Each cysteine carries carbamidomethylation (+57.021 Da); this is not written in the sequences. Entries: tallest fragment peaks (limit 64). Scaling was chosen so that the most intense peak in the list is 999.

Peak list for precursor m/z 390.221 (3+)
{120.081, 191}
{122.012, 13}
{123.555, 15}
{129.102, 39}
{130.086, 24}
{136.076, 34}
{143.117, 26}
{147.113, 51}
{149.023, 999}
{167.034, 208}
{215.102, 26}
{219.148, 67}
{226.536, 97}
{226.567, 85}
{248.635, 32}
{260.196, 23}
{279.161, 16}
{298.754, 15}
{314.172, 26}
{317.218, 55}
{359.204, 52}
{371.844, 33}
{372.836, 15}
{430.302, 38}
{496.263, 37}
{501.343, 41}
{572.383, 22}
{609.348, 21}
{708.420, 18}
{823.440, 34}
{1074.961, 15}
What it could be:
* FVVDVLHPSR | good, 95%
Modified residues: none
Calculated monoisotopic mass: 1167.6400 Da
Share of listed intensity explained: 19%
Bonds covered: 5 of 9
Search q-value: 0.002
Neutral mass: 1167.641 Da
Order not shown by the fragments: F1-V3, P8-R10
Peak identities: 120.081 (imm(F)), 219.148 (a_2+), 359.204 (y_3+), 496.263 (y_4+), 823.440 (y_7+), 248.635 (y_4++), 609.348 (y_5+), 708.420 (y_6+)

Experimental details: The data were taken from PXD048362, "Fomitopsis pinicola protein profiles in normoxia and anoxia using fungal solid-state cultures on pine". Sampled organism(s): Fomitopsis pinicola. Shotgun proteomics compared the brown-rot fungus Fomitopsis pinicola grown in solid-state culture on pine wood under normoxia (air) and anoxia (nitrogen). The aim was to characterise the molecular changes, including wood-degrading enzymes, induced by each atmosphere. Proteolytic enzyme: trypsin. Mass spectrometer used: Orbitrap Exploris 480.